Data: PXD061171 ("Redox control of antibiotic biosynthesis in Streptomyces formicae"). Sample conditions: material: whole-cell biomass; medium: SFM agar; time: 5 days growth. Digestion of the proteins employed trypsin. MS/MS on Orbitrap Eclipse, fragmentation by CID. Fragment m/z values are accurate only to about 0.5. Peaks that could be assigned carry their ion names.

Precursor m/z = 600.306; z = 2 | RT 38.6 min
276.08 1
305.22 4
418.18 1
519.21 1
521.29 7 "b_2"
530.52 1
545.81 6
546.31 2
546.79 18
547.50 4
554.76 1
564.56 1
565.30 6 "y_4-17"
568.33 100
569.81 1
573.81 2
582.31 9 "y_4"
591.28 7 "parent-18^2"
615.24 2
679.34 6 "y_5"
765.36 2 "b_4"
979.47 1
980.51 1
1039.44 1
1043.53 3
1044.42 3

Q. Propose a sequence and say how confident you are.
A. {"(+304.21)-SEPM(+15.99)PYR": "firm, 99%"}